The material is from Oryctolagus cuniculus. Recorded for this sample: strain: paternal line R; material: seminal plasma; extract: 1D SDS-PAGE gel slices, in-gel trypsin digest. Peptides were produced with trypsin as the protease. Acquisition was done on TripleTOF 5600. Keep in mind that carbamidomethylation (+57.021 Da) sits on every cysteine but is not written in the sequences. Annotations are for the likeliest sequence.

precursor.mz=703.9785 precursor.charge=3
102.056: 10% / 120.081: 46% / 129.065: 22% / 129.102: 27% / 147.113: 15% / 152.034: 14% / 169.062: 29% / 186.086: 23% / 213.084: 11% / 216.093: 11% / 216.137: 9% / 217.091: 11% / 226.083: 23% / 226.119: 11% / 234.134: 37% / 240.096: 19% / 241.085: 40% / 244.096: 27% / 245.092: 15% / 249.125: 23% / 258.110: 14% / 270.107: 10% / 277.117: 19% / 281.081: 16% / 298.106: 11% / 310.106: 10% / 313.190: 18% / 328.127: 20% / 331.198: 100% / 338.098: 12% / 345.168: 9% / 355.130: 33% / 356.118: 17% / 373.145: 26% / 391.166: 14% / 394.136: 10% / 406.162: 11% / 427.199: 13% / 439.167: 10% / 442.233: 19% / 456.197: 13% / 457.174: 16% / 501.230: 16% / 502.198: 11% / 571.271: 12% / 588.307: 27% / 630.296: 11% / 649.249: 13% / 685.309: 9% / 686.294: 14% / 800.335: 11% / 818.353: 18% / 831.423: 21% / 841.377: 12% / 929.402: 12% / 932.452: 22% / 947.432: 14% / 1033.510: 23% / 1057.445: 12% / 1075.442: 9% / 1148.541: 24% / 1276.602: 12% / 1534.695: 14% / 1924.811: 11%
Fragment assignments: 102.056 = E immonium; 120.081 = F immonium; 129.102 = y1-H2O; 147.113 = y1; 169.062 = b2-NH3; 186.086 = b2; 216.137 = y2-H2O; 240.096 = internal QE-H2O; 249.125 = internal FE-CO; 258.110 = internal QE; 277.117 = internal FE; 298.106 = b3-NH3; 313.190 = y3-H2O; 331.198 = y3; 406.162 = internal FEE; 442.233 = y4-H2O; 501.230 = internal KDQE; 571.271 = y5-NH3; 588.307 = y5; 630.296 = y11-NH3^2+; 685.309 = y6-H2O; 686.294 = y6-NH3; 831.423 = y7; 841.377 = y14^2+; 932.452 = y8; 1033.510 = y9; 1148.541 = y10; 1276.602 = y11; 1534.695 = y13; 1924.811 = y16
Candidate sequences:
#1 GQENFEEQDTTKDQEPSK, 0.99
Chemical formula: C86H132N24O38; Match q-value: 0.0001